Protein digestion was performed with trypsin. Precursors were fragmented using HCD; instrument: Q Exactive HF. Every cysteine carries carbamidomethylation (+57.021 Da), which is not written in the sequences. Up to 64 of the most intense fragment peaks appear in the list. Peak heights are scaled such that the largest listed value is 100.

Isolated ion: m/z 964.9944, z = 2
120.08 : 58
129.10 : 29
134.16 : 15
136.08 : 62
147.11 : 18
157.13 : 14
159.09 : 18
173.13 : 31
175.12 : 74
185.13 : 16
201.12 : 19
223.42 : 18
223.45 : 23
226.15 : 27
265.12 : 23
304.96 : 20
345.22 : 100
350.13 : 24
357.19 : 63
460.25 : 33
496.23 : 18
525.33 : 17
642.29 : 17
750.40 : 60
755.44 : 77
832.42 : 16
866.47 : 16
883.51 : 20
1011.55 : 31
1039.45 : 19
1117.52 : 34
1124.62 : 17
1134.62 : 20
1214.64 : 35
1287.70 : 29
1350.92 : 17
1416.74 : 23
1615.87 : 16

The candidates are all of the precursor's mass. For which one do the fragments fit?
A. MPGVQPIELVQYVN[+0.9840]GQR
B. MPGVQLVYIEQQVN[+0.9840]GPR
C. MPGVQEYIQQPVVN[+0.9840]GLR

The peptide is MPGVQEYIQQPVVN[+0.9840]GLR (C). b and y ions with a match: 2 for A, 2 for B and 9 for C.

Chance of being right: 99%
Annotation: {"immonium Y": 136.08, "y1": 175.12, "y3": 345.22, "y4": 460.25, "b5-NH3": 496.23, "b6": 642.29, "y7": 755.44, "y8-NH3": 866.47, "y8": 883.51, "y9": 1011.55, "y11": 1287.70, "y12": 1416.74}